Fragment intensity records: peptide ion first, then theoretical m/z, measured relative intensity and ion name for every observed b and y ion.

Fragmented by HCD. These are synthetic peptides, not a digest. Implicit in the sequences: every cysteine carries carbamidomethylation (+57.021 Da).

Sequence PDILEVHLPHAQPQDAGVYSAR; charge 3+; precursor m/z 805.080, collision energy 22
1350.716,2 "b12"
1151.621,1 "b10"
1084.542,1 "b20++"
1063.517,13 "y10"
1044.535,5 "y19++"
987.993,8 "y18++"
959.495,1 "b18++"
923.471,8 "y17++"
917.509,6 "b8"
881.450,1 "b16++"
873.937,13 "y16++"
845.931,5 "b15++"
838.405,4 "y8"
805.408,999 "y15++"
804.425,5 "b7"
788.418,2 "b14++"
748.866,16 "y14++"
724.388,2 "b13++"
723.378,5 "y7"
675.862,31 "b12++"
667.366,9 "b6"
652.341,2 "y6"
631.810,1 "y12++"
611.833,4 "b11++"
596.291,1 "y11++"
576.314,6 "b10++"
568.298,6 "b5"
532.262,15 "y10++"
439.255,5 "b4"
333.188,1 "y3"
326.171,10 "b3"
246.156,1 "y2"
213.087,7 "b2"
175.119,2 "y1"

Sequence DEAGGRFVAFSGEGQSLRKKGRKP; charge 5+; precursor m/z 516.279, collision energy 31
903.432,47 "b9"
873.492,77 "y16++"
837.974,189 "y15++"
778.436,30 "y22+++"
764.439,999 "y14++"
754.757,40 "y21+++"
733.326,25 "b7"
720.923,832 "y13++"
692.413,216 "y12++"
627.891,611 "y11++"
599.381,103 "y10++"
582.664,28 "y16+++"
558.985,125 "y15+++"
535.351,189 "y9++"
509.962,387 "y14+++"
491.835,28 "y8++"
480.951,141 "y13+++"
457.288,32 "y4"
418.930,99 "y11+++"
416.701,26 "b8++"
316.114,44 "b3"
245.077,554 "b2"
116.071,87 "y1"

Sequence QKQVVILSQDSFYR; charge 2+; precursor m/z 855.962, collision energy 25
1454.764,474 "y12"
1326.705,383 "y11"
1227.637,809 "y10"
1139.642,54 "b10"
1128.568,999 "y9"
1015.484,988 "y8"
902.400,908 "y7"
896.556,84 "b8"
815.368,229 "y6"
809.524,233 "b7"
791.933,141 "y13++"
696.440,161 "b6"
687.310,123 "y5"
583.356,206 "b5"
572.283,304 "y4"
484.288,265 "b4"
385.219,361 "b3"
338.182,37 "y2"
257.161,132 "b2"
175.119,110 "y1"

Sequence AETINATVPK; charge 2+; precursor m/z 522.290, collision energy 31
972.536,17 "y9"
843.493,531 "y8"
800.415,4 "b8"
742.446,241 "y7"
629.362,707 "y6"
529.262,7 "b5"
515.319,129 "y5"
444.282,83 "y4"
422.250,18 "y8++"
415.219,12 "b4"
371.727,38 "y7++"
343.234,113 "y3"
315.184,8 "y6++"
302.135,224 "b3"
244.166,999 "y2"
201.087,652 "b2"
147.113,83 "y1"

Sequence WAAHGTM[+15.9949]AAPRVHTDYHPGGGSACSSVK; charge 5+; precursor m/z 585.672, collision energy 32
1008.468,44 "b18++"
1006.474,277 "y19++"
1006.462,277 "y11"
909.409,228 "y10"
891.412,68 "b16++"
852.388,141 "y9"
820.378,95 "y24+++"
809.881,50 "b15++"
801.371,114 "y23+++"
795.367,43 "y8"
782.359,49 "b23+++"
758.680,23 "b22+++"
738.345,60 "y7"
718.676,78 "y21+++"
701.844,21 "b13++"
671.318,184 "y19+++"
653.796,128 "y13++"
651.313,80 "y6"
640.297,30 "b17+++"
624.289,21 "b6"
586.934,22 "y17+++"
580.276,248 "y5"
572.264,42 "y12++"
540.256,37 "b15+++"
523.241,19 "b5"
508.225,12 "y15+++"
503.735,999 "y11++"
468.231,13 "b13+++"
466.220,33 "b4"
421.684,15 "b8++"
420.245,160 "y4"
386.166,18 "b7++"
333.213,57 "y3"
329.161,17 "b3"
326.160,20 "y6++"
312.648,8 "b6++"
290.642,36 "y5++"
258.124,77 "b2"
246.181,66 "y2"
147.113,243 "y1"

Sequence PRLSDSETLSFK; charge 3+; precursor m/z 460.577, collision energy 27
926.447,44 "y8"
886.427,90 "b8"
811.420,137 "y7"
785.379,328 "b7"
724.388,204 "y6"
656.336,405 "b6"
641.836,51 "y11++"
595.345,999 "y5"
569.304,566 "b5"
500.259,13 "b9++"
494.297,494 "y4"
454.277,139 "b4"
443.717,122 "b8++"
393.193,215 "b7++"
381.213,651 "y3"
367.245,40 "b3"
328.672,175 "b6++"
298.176,94 "y5++"
294.181,178 "y2"
285.156,415 "b5++"
254.161,135 "b2"
247.652,22 "y4++"
227.642,18 "b4++"
147.113,281 "y1"

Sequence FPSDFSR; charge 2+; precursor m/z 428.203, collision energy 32
708.331,364 "y6"
611.278,999 "y5"
594.256,26 "b5"
524.246,227 "y4"
447.187,14 "b4"
409.219,307 "y3"
354.669,721 "y6++"
332.160,6 "b3"
262.151,29 "y2"
245.128,81 "b2"
175.119,62 "y1"

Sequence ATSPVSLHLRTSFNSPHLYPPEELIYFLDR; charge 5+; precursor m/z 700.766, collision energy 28
1337.685,53 "b24++"
1281.143,173 "b23++"
1216.621,35 "b22++"
1152.100,87 "b21++"
1103.574,49 "b20++"
1055.047,335 "b19++"
973.516,114 "b18++"
916.974,131 "b17++"
854.431,206 "b23+++"
848.444,44 "b16++"
826.446,257 "y6"
811.417,80 "b22+++"
793.420,29 "b8"
768.403,71 "b21+++"
756.402,32 "b14++"
736.052,31 "b20+++"
713.362,999 "y5"
703.701,122 "b19+++"
696.364,101 "y11++"
656.361,31 "b7"
649.346,32 "b18+++"
550.298,508 "y4"
403.230,226 "y3"
357.184,79 "y5++"
357.177,79 "b4"
290.146,67 "y2"
275.653,29 "y4++"
175.119,189 "y1"
173.092,49 "b2"

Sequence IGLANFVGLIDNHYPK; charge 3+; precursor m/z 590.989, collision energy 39
1302.684,90 "y11"
1155.616,340 "y10"
1056.547,939 "y9"
999.526,169 "y8"
886.442,400 "y7"
773.358,428 "y6"
772.435,71 "b8"
658.331,369 "y5"
578.311,188 "y10++"
544.288,155 "y4"
528.777,191 "y9++"
500.267,121 "y8++"
443.725,70 "y7++"
407.229,397 "y3"
284.197,293 "b3"
244.166,868 "y2"
171.113,999 "b2"
147.113,363 "y1"

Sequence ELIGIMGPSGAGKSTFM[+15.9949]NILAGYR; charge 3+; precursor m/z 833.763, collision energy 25
1473.752,11 "y13"
1288.635,47 "y11"
1201.603,15 "y10"
1129.077,92 "y22++"
1100.556,36 "y9"
1072.535,431 "y21++"
1044.024,112 "y20++"
1026.529,16 "b11"
987.482,999 "y19++"
960.982,14 "b19++"
955.492,138 "b10"
953.487,32 "y8"
921.962,891 "y18++"
904.440,20 "b18++"
893.451,506 "y17++"
847.418,13 "b17++"
844.925,24 "y16++"
806.452,46 "y7"
801.409,66 "y15++"
772.898,13 "y14++"
737.380,63 "y13++"
714.385,44 "b7"
708.869,11 "y12++"
692.409,12 "y6"
657.364,64 "b6"
601.305,41 "y10++"
579.325,138 "y5"
550.781,14 "y9++"
526.324,191 "b5"
477.247,14 "y8++"
466.241,61 "y4"
413.239,288 "b4"
356.218,74 "b3"
243.134,365 "b2"
175.119,25 "y1"